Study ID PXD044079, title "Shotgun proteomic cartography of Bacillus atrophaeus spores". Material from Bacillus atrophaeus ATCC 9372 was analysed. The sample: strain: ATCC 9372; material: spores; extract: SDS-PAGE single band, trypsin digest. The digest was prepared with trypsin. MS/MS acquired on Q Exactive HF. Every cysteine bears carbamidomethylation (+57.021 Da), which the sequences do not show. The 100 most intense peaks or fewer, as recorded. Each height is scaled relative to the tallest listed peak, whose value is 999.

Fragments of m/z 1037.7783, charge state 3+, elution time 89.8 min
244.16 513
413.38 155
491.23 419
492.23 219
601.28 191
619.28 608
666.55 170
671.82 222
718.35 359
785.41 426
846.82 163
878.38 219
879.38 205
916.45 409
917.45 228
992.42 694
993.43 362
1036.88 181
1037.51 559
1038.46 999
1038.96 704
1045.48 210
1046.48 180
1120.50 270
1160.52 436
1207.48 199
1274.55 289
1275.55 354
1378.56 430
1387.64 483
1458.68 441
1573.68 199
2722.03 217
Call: SDRLEALMEDGGLADCGNSQNCVQSCPK
Match probability: 99%
Modifications: only the fixed ones | Mass error: -1.0 ppm | Bond coverage: 15 of 27 | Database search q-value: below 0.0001 | Protein match: succinate dehydrogenase (sdhB, A0ABM5LZN8) | Location: 197-224 | Organism: Bacillus atrophaeus
Peaks accounted for:
ion	m/z
y(2)	244.16
y(4)	491.23
y(4) isotope	492.23
y(5)-18	601.28
y(5)	619.28
y(6)	718.35
b(7)	785.41
y(7)	878.38
y(7) isotope	879.38
b(8)	916.45
b(8) isotope	917.45
y(8)	992.42
b(9)	1045.48
b(9) isotope	1046.48
b(10)	1160.52
b(12)	1274.55
b(12) isotope	1275.55
y(12)	1378.56
b(13)	1387.64
b(14)	1458.68
b(15)	1573.68